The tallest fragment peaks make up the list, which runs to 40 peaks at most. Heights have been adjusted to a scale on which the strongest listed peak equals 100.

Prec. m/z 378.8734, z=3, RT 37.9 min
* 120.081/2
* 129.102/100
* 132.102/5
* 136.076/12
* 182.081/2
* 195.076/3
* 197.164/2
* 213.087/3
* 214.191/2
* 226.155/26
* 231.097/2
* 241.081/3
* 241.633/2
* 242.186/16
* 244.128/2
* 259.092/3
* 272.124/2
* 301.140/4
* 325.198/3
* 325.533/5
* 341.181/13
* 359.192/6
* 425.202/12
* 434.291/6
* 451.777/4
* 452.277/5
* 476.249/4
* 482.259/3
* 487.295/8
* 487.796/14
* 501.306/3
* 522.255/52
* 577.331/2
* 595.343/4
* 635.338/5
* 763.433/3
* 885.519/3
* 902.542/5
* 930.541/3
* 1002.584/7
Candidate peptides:
  EELKIPKDY (confident, 99%)
PTMs: none; Elemental formula: C52H83N11O17; Calculated monoisotopic mass: 1133.5968 Da; Bond coverage: 6 of 8; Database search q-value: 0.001; Protein match: Ubiquitin domain-containing protein 2 (UBTD2, Q8WUN7); Observed mass: 1133.598 Da; Order taken from the database: K7-D8
Explained peaks:
182.081: y1+
425.202: y3+
522.255: y4+
635.338: y5+
763.433: y6+
259.092: b2+
241.081: b2-H2O+
482.259: b4-H2O+
241.633: b4-H2O++
595.343: b5-H2O+
231.097: a2+
341.181: internal-PKD
136.076: immonium Y

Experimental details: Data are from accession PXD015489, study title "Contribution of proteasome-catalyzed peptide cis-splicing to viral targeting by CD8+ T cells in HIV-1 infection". Biological source: Homo sapiens. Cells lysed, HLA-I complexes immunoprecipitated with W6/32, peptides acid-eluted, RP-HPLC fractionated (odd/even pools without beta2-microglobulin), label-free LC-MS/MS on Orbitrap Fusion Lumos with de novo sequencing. Conditions of this sample: strain: C8166; material: T cell line cells; treatment: uninfected; extract: HLA class I-bound peptides (W6/32 immunoprecipitation). The peptides went into the measurement without being digested by a protease. MS/MS acquired on Orbitrap Fusion Lumos.